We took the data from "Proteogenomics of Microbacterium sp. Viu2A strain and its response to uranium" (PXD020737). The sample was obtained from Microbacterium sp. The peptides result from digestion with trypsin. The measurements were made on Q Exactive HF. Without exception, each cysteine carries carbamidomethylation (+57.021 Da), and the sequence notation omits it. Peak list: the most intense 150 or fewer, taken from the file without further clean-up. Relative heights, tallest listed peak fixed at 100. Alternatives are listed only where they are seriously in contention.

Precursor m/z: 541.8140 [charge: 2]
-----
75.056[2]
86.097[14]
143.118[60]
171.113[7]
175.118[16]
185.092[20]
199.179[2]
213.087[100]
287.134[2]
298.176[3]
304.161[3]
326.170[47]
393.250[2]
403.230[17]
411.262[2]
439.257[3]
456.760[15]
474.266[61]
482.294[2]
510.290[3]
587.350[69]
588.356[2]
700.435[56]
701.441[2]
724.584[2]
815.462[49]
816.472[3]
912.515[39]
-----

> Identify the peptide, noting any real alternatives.
GIPDIIAVER [0.99]

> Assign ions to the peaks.
86.097 → Imm-L/I
143.118 → a2
171.113 → b2
175.118 → y1
185.092 → int. PD-CO
213.087 → int. PD
287.134 → y2-NH3
304.161 → y2
326.170 → int. IPD
403.230 → y3
439.257 → int. IPDI
456.760 → y8²⁺
474.266 → y4
510.290 → int. PDIIA
587.350 → y5
588.356 → y5 M+1
700.435 → y6
701.441 → y6 M+1
815.462 → y7
816.472 → y7 M+1
912.515 → y8

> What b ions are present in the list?
b2.